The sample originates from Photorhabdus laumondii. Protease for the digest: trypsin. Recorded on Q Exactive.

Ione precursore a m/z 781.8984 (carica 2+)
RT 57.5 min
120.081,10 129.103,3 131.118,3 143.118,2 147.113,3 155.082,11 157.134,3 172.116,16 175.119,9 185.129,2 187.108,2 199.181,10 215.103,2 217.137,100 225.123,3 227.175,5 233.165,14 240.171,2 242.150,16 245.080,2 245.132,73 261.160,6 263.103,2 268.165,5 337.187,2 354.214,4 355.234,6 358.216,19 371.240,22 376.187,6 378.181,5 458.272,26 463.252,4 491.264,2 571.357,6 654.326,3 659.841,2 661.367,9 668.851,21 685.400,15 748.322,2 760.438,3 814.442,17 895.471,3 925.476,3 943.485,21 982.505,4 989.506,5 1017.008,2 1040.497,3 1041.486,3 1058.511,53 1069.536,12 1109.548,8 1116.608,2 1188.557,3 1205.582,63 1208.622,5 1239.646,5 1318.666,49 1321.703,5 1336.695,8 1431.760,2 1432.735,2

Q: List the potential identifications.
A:
  MILFDEENLSPVR (high, 99%)

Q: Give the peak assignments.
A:
  175.119 y1
  371.240 y3
  458.272 y4
  571.357 y5
  685.400 y6
  814.442 y7
  943.485 y8
  1058.511 y9
  1205.582 y10
  1318.666 y11
  659.841 y11^2
  1431.760 y12
  245.132 b2
  358.216 b3
  354.214 y3-NH3
  925.476 y8-H2O
  1040.497 y9-H2O
  1041.486 y9-NH3
  1188.557 y10-NH3
  217.137 a2
  199.181 internal-IL-CO
  227.175 internal-IL
  233.165 internal-LF-CO
  245.080 internal-DE
  261.160 internal-LF
  263.103 internal-FD
  376.187 internal-LFD
  120.081 Imm-F